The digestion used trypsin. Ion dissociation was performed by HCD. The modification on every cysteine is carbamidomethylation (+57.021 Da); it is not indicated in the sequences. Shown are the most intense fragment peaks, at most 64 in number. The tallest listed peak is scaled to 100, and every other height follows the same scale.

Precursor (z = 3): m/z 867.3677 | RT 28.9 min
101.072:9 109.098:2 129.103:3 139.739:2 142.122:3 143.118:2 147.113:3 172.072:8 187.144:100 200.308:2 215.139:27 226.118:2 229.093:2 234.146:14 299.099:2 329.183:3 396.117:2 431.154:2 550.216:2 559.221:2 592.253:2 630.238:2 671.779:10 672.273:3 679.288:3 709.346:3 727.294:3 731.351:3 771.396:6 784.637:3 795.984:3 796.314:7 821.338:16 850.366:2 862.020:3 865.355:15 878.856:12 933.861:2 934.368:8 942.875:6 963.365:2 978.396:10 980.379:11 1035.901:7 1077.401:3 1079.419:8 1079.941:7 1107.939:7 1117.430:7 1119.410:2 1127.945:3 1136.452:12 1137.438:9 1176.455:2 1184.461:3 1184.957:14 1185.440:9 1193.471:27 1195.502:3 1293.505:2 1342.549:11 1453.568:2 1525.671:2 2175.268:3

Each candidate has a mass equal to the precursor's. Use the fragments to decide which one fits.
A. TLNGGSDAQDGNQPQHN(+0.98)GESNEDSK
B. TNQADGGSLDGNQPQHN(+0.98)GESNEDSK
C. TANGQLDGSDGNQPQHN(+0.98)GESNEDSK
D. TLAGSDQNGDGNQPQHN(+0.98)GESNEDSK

The answer is A. Per candidate, the matched b and y ions number 21 for A, 12 for B, 12 for C and 14 for D.

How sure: 99%
Labelled peaks: 101.072 is immonium Q; 129.103 is y1-H2O; 147.113 is y1; 172.072 is internal NG; 187.144 is a2; 215.139 is b2; 226.118 is internal QP; 229.093 is internal NGG; 234.146 is y2; 329.183 is b3; 550.216 is y10-H2O 2+; 559.221 is y10 2+; 592.253 is y5; 671.779 is y12 2+; 679.288 is y6; 727.294 is y13-NH3 2+; 795.984 is y23 3+; 796.314 is y23 3+ iso1; 821.338 is y15 2+; 865.355 is y8; 878.856 is y16 2+; 933.861 is y17-H2O 2+; 934.368 is y17-NH3 2+; 942.875 is y17 2+; 963.365 is y9-NH3; 978.396 is y18 2+; 980.379 is y9; 1035.901 is y19 2+; 1079.419 is y20 2+; 1107.939 is y21 2+; 1117.430 is y10; 1127.945 is y22-NH3 2+; 1136.452 is y22 2+; 1184.461 is y23-H2O 2+; 1184.957 is y23-NH3 2+; 1193.471 is y23 2+; 1342.549 is y12; 1453.568 is y13-NH3